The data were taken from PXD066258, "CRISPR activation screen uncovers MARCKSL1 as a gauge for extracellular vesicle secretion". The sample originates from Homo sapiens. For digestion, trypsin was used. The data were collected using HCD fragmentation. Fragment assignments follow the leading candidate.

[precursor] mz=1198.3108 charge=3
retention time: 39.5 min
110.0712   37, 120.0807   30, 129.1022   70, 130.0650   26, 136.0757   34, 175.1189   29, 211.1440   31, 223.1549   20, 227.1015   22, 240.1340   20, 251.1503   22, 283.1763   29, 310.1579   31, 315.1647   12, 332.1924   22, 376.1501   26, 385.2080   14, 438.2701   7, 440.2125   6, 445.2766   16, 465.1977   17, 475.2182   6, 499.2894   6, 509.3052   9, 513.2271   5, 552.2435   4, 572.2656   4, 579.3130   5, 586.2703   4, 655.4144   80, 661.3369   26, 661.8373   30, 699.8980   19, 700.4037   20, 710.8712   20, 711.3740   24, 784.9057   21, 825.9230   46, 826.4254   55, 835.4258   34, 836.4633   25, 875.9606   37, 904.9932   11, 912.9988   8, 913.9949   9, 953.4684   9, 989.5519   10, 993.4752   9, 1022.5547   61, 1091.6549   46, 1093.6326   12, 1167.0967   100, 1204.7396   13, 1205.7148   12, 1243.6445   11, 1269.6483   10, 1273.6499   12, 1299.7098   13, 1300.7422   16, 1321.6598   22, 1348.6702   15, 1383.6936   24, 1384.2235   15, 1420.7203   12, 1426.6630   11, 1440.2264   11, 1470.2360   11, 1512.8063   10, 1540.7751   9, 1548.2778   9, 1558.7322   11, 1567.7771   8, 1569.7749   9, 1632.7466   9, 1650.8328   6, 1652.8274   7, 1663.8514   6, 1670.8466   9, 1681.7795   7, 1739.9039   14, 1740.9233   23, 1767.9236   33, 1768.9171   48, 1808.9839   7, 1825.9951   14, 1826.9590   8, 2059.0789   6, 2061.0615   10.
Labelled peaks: none made
What it could be: not identified